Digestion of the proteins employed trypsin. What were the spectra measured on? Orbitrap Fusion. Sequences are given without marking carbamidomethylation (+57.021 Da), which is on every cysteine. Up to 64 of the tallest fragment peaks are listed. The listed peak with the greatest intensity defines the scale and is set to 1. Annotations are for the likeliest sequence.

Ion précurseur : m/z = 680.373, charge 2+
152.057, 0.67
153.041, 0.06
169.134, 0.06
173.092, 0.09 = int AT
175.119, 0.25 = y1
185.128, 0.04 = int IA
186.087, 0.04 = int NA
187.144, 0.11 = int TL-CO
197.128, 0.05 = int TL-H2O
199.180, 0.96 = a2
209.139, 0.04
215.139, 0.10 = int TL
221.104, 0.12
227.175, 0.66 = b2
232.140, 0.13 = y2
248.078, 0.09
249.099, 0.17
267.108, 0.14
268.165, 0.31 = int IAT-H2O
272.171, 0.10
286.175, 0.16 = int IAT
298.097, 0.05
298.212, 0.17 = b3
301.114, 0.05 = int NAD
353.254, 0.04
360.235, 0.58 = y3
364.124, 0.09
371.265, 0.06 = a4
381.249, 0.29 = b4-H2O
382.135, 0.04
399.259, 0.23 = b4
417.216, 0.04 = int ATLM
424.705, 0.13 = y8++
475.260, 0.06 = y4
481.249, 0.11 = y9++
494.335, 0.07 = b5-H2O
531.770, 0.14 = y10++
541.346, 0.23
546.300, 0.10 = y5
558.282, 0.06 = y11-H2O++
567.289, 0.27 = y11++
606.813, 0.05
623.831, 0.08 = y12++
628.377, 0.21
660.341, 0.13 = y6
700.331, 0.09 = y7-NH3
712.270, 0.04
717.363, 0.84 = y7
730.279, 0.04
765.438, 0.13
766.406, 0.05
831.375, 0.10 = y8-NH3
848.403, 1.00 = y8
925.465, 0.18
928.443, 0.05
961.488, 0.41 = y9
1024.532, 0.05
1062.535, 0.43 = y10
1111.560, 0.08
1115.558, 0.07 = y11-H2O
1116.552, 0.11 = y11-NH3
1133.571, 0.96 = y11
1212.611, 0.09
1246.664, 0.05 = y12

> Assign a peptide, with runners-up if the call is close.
{"IIATLMGNADKGR": "99%"}

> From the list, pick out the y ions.
y1, y2, y3, y4, y5, y6, y7, y8, y9, y10, y11 and y12.